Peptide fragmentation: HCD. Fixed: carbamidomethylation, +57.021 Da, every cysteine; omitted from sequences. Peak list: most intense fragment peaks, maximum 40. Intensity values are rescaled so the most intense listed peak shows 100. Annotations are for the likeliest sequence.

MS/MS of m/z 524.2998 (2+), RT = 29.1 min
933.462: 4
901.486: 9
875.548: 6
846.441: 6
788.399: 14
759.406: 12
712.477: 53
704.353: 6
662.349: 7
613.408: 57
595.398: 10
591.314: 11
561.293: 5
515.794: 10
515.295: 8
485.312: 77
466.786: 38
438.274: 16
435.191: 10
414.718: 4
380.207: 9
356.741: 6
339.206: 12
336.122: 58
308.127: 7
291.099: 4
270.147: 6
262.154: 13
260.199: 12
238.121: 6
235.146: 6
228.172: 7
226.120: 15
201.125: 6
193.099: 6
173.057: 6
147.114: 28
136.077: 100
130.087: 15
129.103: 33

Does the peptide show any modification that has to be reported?
No.

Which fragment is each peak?
129.103 y1-H2O, 130.087 y1-NH3, 136.077 imm. Y, 147.114 y1, 173.057 b2, 226.120 internal PQ, 228.172 internal VK, 260.199 y2, 308.127 a3, 336.122 b3, 339.206 internal PQI, 356.741 y6²⁺, 435.191 b4, 438.274 y7²⁺, 466.786 y8²⁺, 485.312 y4, 515.295 parent-H2O²⁺, 613.408 y5, 712.477 y6, 788.399 b7, 875.548 y7, 901.486 b8

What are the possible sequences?
DGYVKPQIK 99%